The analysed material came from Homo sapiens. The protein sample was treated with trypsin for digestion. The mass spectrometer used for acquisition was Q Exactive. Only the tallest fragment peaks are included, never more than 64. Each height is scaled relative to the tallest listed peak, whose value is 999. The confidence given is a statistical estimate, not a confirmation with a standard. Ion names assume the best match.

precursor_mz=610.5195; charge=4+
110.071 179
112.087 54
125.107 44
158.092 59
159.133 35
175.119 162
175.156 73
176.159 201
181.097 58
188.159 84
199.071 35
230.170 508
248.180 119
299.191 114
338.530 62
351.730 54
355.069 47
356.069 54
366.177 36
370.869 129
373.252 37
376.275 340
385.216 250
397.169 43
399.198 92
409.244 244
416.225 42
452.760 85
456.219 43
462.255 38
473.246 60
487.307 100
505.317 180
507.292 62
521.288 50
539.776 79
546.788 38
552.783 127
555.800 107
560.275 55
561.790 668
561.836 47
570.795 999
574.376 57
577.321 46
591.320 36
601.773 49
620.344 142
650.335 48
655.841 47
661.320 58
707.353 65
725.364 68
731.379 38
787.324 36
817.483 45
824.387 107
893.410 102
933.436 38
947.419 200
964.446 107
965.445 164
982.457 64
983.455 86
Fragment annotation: 110.07 = imm H | 230.17 = cleaved tag | 351.73 = b2²⁺ | 376.28 = y1 | 409.24 = b3²⁺ | 452.76 = b4²⁺ | 487.31 = y2-H2O | 505.32 = y2 | 521.29 = b5²⁺ | 555.80 = b6-H3PO4²⁺ | 591.32 = b7-H3PO4²⁺ | 620.34 = y3 | 655.84 = b8-H3PO4²⁺ | 731.38 = y4-H2O | 817.48 = b3 | 933.44 = y6-H3PO4
Leading candidate: [TMT6plex]-K[TMT6plex]DDSHS[Phospho]AEDS[Phospho]EDEK[TMT6plex] (almost certain)
Elemental formula: C85[13C]12H156N21[15N]3O44P2
Calculated mass: 2438.0496 Da
Intensity explained: 29%
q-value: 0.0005
From protein: Nuclear ubiquitous casein and cyclin-dependent kinase substrate 1 (NUCKS1, Q9H1E3)
Species: Homo sapiens
Order taken from the database: K1-D2, S6-E11